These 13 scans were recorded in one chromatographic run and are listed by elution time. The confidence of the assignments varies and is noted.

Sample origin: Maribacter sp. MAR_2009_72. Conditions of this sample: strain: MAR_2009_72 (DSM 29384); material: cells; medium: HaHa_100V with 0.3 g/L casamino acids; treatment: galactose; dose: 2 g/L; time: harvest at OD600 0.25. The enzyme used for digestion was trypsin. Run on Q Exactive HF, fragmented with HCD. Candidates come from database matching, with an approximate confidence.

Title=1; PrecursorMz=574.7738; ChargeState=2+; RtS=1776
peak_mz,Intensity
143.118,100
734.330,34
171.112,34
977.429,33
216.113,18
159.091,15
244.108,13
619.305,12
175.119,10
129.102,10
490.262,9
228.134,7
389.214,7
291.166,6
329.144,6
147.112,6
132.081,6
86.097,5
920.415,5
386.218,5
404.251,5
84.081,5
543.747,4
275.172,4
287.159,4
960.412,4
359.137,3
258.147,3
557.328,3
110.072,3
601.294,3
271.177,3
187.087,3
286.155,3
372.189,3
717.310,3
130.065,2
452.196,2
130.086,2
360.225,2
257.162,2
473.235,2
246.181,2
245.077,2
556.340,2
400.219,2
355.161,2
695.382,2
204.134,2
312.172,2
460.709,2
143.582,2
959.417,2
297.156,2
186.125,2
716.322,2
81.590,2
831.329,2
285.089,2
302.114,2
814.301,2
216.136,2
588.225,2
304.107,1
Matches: {"AVGWDETNQK via the M+1 peak": "high"}
Modified residues: none
Order not fixed by the main ion series: A1-V2
Annotated peaks:
143.12  a(2)
734.33  y(6)
171.11  b(2)
977.43  y(8)
216.11  internal GW-28
159.09  immonium W
244.11  internal GW
619.31  y(5)
129.10  y(1)-18
490.26  y(4)
228.13  b(3)
389.21  y(3)
147.11  y(1)
920.42  y(7)
84.08  immonium K-17
275.17  y(2)
960.41  y(8)-17
359.14  internal GWD
258.15  y(2)-17
601.29  y(5)-18
372.19  y(3)-17
717.31  y(6)-17
452.20  y(7)-17^2
130.09  y(1)-17
257.16  y(2)-18
473.24  y(4)-17
245.08  internal DE
460.71  y(7)^2
959.42  y(8)-18
716.32  y(6)-18
302.11  internal WD

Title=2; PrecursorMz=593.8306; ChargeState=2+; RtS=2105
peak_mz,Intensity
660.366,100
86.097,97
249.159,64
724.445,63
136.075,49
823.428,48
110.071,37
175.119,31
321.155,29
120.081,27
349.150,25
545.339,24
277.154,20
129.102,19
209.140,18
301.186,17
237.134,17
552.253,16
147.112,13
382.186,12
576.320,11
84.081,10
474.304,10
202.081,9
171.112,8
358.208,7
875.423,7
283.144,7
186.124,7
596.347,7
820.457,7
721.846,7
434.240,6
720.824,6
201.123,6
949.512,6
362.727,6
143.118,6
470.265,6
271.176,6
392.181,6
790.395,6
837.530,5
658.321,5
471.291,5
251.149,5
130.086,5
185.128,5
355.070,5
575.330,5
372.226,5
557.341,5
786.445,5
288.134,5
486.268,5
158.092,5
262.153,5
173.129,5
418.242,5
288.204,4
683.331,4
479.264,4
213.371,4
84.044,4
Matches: {"HVYPGFIAPGK via the M+1 peak": "medium"}
Annotated peaks:
86.10  immonium L/I
136.08  immonium Y
110.07  immonium H
120.08  immonium F
129.10  y(1)-18
209.14  a(2)
301.19  y(3)
237.13  b(2)
147.11  y(1)
382.19  b(3)-18
84.08  immonium K-17
186.12  y(2)-18
949.51  y(9)
130.09  y(1)-17
372.23  y(4)
786.45  y(8)
486.27  internal PGFIA
683.33  b(6)-18

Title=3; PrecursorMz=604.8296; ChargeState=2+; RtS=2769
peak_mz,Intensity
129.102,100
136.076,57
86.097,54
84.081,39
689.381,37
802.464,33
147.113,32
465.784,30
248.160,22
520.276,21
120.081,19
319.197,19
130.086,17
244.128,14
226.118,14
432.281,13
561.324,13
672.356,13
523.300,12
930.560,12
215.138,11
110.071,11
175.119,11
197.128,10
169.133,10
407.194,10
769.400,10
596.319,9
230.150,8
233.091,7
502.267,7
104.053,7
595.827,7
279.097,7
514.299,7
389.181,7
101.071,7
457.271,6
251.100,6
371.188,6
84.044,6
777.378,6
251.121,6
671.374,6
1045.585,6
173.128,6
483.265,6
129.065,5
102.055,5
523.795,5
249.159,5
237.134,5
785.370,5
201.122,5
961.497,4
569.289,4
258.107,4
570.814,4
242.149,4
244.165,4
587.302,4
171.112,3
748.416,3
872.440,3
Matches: {"YDKIQEIATK": "high"}
Modified residues: none
Order not fixed by the main ion series: none
Annotated peaks:
129.10  y(1)-18
136.08  immonium Y
86.10  immonium L/I
84.08  immonium K-17
689.38  y(6)
802.46  y(7)
147.11  y(1)
465.78  y(8)^2
248.16  y(2)
520.28  b(4)
319.20  y(3)
130.09  y(1)-17
244.13  internal DK
432.28  y(4)
561.32  y(5)
672.36  y(6)-17
523.30  y(9)^2
930.56  y(8)
407.19  b(3)
596.32  precursor-17^2
230.15  y(2)-18
502.27  b(4)-18
595.83  precursor-18^2
279.10  b(2)
389.18  b(3)-18
101.07  immonium Q
457.27  y(8)-17^2
251.10  a(2)
84.04  immonium E-18
777.38  b(6)
671.37  y(6)-18
1045.59  y(9)
102.06  immonium E
961.50  b(8)
258.11  internal QE
242.15  internal IQ

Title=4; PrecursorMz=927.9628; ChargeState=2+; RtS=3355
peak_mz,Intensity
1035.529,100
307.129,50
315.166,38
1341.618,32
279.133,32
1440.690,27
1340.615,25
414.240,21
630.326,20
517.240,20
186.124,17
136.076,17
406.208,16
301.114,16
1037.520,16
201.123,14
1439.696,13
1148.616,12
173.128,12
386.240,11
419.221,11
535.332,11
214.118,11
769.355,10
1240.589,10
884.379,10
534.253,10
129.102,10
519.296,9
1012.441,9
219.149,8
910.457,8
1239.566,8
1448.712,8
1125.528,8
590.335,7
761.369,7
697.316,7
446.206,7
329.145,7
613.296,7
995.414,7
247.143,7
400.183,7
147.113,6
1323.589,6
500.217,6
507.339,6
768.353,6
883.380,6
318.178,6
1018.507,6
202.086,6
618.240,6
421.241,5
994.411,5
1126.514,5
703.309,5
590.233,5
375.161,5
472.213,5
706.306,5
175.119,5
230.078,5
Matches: {"SLNVVTN[Deamidated]LQDAYDTNGK via the M+2 peak": "low", "SLNVVTNLQ[Deamidated]DAYDTNGK via the M+2 peak": "very low", "SLNVVTNLQDAYDTNGK via the M+3 peak": "very low"}
Annotated peaks, assuming the first:
315.17  b(3)
414.24  b(4)
186.12  y(2)-18
136.08  immonium Y
201.12  b(2)
173.13  a(2)
386.24  a(4)
419.22  y(4)
769.36  y(7) 13C
884.38  y(8) 13C
534.25  y(5)
129.10  y(1)-18
697.32  y(6)
995.41  y(9)-17 13C
147.11  y(1)
768.35  y(7)
883.38  y(8)
318.18  y(3)
994.41  y(9)-17

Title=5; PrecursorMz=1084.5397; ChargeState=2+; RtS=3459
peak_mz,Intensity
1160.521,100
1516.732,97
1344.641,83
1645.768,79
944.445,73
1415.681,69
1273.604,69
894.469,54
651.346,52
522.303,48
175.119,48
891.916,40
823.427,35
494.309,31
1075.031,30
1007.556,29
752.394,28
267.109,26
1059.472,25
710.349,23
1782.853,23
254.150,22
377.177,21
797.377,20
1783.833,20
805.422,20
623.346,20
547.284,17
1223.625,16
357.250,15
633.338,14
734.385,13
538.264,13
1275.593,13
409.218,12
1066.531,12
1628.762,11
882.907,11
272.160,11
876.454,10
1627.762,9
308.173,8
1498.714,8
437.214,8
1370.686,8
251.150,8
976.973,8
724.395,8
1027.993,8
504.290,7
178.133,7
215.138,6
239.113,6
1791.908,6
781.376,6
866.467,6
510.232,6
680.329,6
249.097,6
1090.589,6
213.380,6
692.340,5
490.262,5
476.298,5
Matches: {"LTGLHETAAITDFSYGISDR via the M+1 peak": "high"}
Modified residues: none
Order not fixed by the main ion series: L1-T2, S18-D19
Annotated peaks:
1160.52  y(10)
1516.73  y(14)
1344.64  y(12)
1645.77  y(15)
944.45  y(8)
1415.68  y(13)
1273.60  y(11)
894.47  b(9)
651.35  b(6)
522.30  b(5)
175.12  y(1)
891.92  y(16)^2
823.43  b(8)
494.31  a(5)
1075.03  precursor-18^2
1007.56  b(10)
752.39  b(7)
267.11  internal HE
1059.47  y(9)
710.35  y(6)
254.15  b(3)-18
377.18  y(3)
797.38  y(7)
805.42  b(8)-18
623.35  a(6)
547.28  y(5)
1223.63  b(12)
633.34  b(6)-18
734.39  b(7)-18
409.22  internal TGLH
1628.76  y(15)-18 13C
882.91  y(16)-18^2
272.16  b(3)
876.45  b(9)-18
1627.76  y(15)-18
308.17  internal GLH
1498.71  y(14)-18
437.21  internal GLHE
1370.69  b(13)
251.15  internal LH
976.97  y(18)^2
724.40  a(7)
504.29  b(5)-18
215.14  b(2)
239.11  internal HE-28
866.47  a(9)
249.10  internal HE-18
1090.59  b(11)-18
692.34  y(6)-18
490.26  y(4)

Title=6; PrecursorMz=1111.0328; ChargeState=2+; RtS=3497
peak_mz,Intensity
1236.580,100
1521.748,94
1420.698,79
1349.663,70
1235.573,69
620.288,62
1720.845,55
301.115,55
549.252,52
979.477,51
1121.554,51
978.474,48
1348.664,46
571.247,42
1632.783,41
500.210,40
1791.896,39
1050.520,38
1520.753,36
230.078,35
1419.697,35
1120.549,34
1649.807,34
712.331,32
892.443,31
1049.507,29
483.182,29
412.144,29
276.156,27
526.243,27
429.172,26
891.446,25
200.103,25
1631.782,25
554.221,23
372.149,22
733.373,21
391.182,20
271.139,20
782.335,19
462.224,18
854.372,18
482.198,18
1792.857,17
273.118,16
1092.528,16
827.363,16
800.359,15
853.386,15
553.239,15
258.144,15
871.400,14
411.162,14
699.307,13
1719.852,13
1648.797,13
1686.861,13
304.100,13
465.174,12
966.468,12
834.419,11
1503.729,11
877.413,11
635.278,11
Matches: {"GGDAQAAQTAIDAASGTIASADEK via the M+2 peak": "high"}
Modified residues: none
Order not fixed by the main ion series: G1-D3, E23-K24
Annotated peaks:
1236.58  y(13) 13C
1521.75  y(16) 13C
1420.70  y(15) 13C
1349.66  y(14) 13C
1235.57  y(13)
620.29  y(6)
1720.85  y(18) 13C
301.12  b(4)
549.25  y(5)
979.48  y(10) 13C
1121.55  y(12) 13C
978.47  y(10)
1348.66  y(14)
571.25  b(7)
1632.78  y(17)-17 13C
500.21  b(6)
1050.52  y(11) 13C
1520.75  y(16)
230.08  b(3)
1419.70  y(15)
1120.55  y(12)
1649.81  y(17) 13C
892.44  y(9) 13C
1049.51  y(11)
483.18  b(6)-17
412.14  b(5)-17
276.16  y(2)
429.17  b(5)
891.45  y(9)
200.10  internal AQ
1631.78  y(17)-17
554.22  b(7)-17
372.15  internal GDAQ
733.37  y(7)
391.18  y(3)
271.14  internal AQA
782.34  b(9)-18
462.22  y(4)
854.37  b(10)-17
482.20  b(6)-18
273.12  a(4)
800.36  b(9)
853.39  b(10)-18
553.24  b(7)-18
258.14  y(2)-18
871.40  b(10)
411.16  b(5)-18
699.31  b(8)
1719.85  y(18)
1648.80  y(17)
966.47  b(11)-18
834.42  y(8)
1503.73  y(16)-17

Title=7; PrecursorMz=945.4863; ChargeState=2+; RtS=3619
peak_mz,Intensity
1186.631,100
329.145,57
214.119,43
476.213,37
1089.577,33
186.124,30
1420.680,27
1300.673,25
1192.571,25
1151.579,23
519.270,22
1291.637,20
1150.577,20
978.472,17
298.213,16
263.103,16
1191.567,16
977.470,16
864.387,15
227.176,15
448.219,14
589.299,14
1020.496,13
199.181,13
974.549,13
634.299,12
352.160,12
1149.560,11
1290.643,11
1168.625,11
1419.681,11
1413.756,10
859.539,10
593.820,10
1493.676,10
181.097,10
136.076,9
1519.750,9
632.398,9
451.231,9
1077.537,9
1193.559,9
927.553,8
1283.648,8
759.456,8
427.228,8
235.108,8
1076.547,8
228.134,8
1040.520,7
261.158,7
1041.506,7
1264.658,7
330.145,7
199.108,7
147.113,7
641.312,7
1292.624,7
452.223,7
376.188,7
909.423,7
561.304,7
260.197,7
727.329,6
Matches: {"NVDFINPDDVQTATVLK via the M+1 peak": "high"}
Modified residues: none
Source protein: TonB-dependent receptor (V1I91_14010, A0ABU7IW86)
Order not fixed by the main ion series: N1-V2, D9-Q11, T12-V15
Annotated peaks:
1186.63  y(11)
329.15  b(3)
214.12  b(2)
476.21  b(4)
1089.58  y(10)
186.12  a(2)
1300.67  y(12)
263.10  internal DF
448.22  a(4)
589.30  b(5)
974.55  y(9)
1168.63  y(11)-18
1413.76  y(13)
593.82  y(11)^2
632.40  y(6)
1283.65  y(12)-17
235.11  internal DF-28
228.13  internal IN
261.16  internal FI
147.11  y(1)
376.19  internal DFI
561.30  a(5)
260.20  y(2)

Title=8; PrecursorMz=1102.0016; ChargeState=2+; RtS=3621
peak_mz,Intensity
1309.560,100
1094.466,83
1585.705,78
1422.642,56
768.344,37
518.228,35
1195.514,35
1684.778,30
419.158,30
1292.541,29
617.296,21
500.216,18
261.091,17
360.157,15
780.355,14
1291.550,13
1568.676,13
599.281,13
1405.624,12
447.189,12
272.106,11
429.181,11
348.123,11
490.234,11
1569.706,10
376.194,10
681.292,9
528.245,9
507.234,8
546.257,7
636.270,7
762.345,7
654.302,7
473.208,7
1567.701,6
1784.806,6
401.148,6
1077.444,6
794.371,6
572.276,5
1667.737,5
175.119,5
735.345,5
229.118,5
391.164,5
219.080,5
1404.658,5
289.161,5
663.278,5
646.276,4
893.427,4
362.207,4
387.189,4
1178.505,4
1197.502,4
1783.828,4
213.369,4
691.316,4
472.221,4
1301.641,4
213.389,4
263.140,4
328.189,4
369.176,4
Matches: {"ASMEVVYINTPNDNFMSNR via the M+1 peak": "high"}
Modified residues: none
Order not fixed by the main ion series: A1-E4, P11-D13
Annotated peaks:
1309.56  y(11)
1094.47  y(9)
1585.71  y(13)
1422.64  y(12)
768.34  y(6)
518.23  b(5)
1195.51  y(10)
1684.78  y(14)
419.16  b(4)
1292.54  y(11)-17
617.30  b(6)
500.22  b(5)-18
261.09  internal ME
360.16  internal MEV
780.36  b(7)
1291.55  y(11)-18
1568.68  y(13)-17
599.28  b(6)-18
1405.62  y(12)-17
447.19  internal SMEV
272.11  b(3)-18
348.12  internal SME
490.23  a(5)
376.19  y(3)
507.23  y(4)
762.35  b(7)-18
654.30  y(5)
1567.70  y(13)-18
401.15  b(4)-18
1077.44  y(9)-17
1667.74  y(14)-17
175.12  y(1)
229.12  internal EV
391.16  a(4)
219.08  internal SM
289.16  y(2)
646.28  y(11)-18^2
362.21  internal VVY
1783.83  y(15)
263.14  internal VY
328.19  internal EVV

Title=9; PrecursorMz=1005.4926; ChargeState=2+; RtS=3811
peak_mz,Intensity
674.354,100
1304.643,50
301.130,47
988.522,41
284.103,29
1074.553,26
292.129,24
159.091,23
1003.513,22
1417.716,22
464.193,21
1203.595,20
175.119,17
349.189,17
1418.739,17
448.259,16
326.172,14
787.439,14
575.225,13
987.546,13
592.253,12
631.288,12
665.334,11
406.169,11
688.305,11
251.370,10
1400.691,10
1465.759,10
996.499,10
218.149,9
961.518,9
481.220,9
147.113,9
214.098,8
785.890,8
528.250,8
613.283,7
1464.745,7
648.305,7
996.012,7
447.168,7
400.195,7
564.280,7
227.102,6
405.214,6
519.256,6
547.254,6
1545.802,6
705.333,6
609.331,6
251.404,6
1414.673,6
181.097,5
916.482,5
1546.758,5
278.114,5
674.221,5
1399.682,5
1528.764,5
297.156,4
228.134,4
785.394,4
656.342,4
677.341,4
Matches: {"WNYQITEASEIPEVMAK via the M+1 peak": "high"}
Modified residues: none
Order not fixed by the main ion series: W1-N2, P12-E13
Annotated peaks:
674.35  y(6)
1304.64  y(12)
301.13  b(2)
284.10  b(2)-17
1074.55  y(10)
292.13  internal YQ
159.09  immonium W
1003.51  y(9)
1417.72  y(13)
464.19  b(3)
1203.60  y(11)
349.19  y(3)
448.26  y(4)
326.17  internal PEV
787.44  y(7)
575.23  b(4)-17
592.25  b(4)
406.17  internal NYQ
688.31  b(5)-17
1400.69  y(13)-17
218.15  y(2)
147.11  y(1)
528.25  internal PEVMA
447.17  b(3)-17
227.10  internal PE
405.21  internal YQI
519.26  internal NYQI
705.33  b(5)
1414.67  b(12)-18
916.48  y(8)
278.11  internal NY
1528.76  y(14)-17
656.34  y(6)-18
677.34  a(5)

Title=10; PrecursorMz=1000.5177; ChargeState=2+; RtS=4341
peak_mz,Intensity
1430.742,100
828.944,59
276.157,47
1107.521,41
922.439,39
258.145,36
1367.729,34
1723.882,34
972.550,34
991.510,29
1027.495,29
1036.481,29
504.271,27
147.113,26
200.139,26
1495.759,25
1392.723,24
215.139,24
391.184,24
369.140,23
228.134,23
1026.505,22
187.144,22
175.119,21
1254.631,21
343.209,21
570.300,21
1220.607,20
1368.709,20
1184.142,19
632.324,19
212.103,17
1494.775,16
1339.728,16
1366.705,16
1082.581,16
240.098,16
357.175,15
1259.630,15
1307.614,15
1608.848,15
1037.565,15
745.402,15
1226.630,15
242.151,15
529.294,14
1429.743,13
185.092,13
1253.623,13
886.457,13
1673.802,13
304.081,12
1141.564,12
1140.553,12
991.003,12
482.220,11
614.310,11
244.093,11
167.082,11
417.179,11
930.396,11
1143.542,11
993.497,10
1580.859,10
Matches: {"NIDARPMLDN[Deamidated]LLQLDEK via the M+1 peak": "low", "NIDARPMLDNLLQLDEK via the M+2 peak": "very low", "NIDARPMLDNLLQ[Deamidated]LDEK via the M+1 peak": "very low"}
Annotated peaks, assuming the first:
1430.74  y(12) 13C
828.94  y(14)^2
276.16  y(2)
258.15  y(2)-18
1723.88  b(15)
991.51  precursor-17^2
504.27  y(4)
147.11  y(1)
200.14  a(2)
1495.76  b(13)
391.18  y(3)
228.13  b(2)
1026.51  b(9)
1254.63  b(11)
570.30  b(5)
632.32  y(5)
1608.85  b(14)
745.40  y(6)
1226.63  a(11)
1429.74  y(12)
886.46  y(15)^2
991.00  precursor-18^2
614.31  y(5)-18
1580.86  a(14)

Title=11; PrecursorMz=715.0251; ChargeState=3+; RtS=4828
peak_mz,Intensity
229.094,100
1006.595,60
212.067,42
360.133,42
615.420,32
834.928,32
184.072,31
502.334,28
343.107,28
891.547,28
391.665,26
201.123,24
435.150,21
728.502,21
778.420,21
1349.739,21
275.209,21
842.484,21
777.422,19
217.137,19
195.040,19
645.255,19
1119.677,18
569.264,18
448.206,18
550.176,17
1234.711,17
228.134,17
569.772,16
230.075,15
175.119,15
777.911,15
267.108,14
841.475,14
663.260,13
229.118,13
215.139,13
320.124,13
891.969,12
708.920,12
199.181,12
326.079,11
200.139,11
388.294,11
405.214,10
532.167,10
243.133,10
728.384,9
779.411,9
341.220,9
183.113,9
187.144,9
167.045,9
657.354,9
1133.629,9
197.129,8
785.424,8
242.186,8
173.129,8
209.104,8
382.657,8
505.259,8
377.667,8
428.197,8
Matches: {"NNMLN[Deamidated]GFDDIDYLLNIKK via the M+2 peak": "fairly high"}
Modified residues: deamidation on N5
Order not fixed by the main ion series: D11-Y12
Annotated peaks:
229.09  b(2)
1006.60  y(8)
212.07  b(2)-17
360.13  b(3)
615.42  y(5)
834.93  y(14)^2
502.33  y(4)
343.11  b(3)-17
201.12  internal LN[Deamidated]-28
435.15  internal N[Deamidated]GFD
728.50  y(6)
1349.74  y(11)
275.21  y(2)
777.42  y(13)^2
645.26  b(6)
1119.68  y(9)
1234.71  y(10)
228.13  internal LN
229.12  internal LN[Deamidated]
320.12  internal N[Deamidated]GF
200.14  internal LN-28
388.29  y(3)
341.22  internal LLN
242.19  internal IK

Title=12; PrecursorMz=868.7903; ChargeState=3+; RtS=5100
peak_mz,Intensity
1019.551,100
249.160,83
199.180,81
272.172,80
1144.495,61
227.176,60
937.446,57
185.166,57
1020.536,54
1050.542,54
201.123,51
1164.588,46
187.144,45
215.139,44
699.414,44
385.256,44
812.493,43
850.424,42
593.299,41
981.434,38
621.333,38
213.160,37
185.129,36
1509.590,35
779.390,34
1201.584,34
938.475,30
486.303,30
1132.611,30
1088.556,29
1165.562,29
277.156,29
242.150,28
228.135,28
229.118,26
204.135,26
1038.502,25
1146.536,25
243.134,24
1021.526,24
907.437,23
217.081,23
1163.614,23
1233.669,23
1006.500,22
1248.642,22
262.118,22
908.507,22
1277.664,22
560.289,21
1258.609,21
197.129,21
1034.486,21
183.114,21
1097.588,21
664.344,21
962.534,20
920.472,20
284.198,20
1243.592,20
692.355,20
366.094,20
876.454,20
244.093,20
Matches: {"AGDHIVASSSLYGGTFNLLNVTLPR via the M+2 peak": "low", "AGDHIVASSSLYGGTFN[Deamidated]LLNVTLPR via the M+1 peak": "low"}
Source protein: O-acetylhomoserine sulfhydrylase (SAMN05192540_0407, A0A1H4JKG6)
Annotated peaks, assuming the first:
272.17  y(2)
699.41  y(6)
385.26  y(3)
812.49  y(7)
593.30  b(6)
1201.58  b(12)
486.30  y(4)
1258.61  b(13)
664.34  b(7)
284.20  internal IVA
244.09  b(3)

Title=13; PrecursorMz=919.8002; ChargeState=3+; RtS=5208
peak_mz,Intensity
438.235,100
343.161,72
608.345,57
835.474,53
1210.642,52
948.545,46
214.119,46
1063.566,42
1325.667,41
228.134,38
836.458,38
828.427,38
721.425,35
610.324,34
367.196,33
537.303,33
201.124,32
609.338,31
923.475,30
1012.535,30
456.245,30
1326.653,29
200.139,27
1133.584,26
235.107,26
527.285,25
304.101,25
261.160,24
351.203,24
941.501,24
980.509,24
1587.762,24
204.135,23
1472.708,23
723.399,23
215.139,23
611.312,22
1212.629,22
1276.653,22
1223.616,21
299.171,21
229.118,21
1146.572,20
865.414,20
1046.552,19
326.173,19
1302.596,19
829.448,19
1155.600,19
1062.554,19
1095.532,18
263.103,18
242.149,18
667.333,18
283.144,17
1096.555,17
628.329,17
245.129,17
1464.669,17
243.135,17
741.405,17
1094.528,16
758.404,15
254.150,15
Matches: {"NVEIATIGAGLEDFDFDLNLAVSGFK via the M+2 peak": "high"}
Modified residues: none
Source protein: Gliding motility-associated protein GldM (SAMN05192540_0620, A0A1H4JWF0)
Order not fixed by the main ion series: N1-V2, G8-E12, D13-F14, G24-K26
Annotated peaks:
438.24  y(4)
343.16  b(3)
608.35  y(6)
835.47  y(8)
1210.64  y(11)
948.55  y(9)
214.12  b(2)
1063.57  y(10)
1325.67  y(12)
228.13  internal LN
721.43  y(7)
610.32  b(6)-18
537.30  y(5)
201.12  internal VE-28
456.25  b(4)
200.14  internal LN-28
235.11  internal DF-28
527.29  b(5)
351.20  y(3)
1587.76  y(14)
723.40  b(7)-18
215.14  internal TI
611.31  b(6)-17
299.17  internal NLA
229.12  internal VE
1046.55  y(10)-17
263.10  internal DF
242.15  internal IGA
628.33  b(6)
243.14  internal EI
741.41  b(7)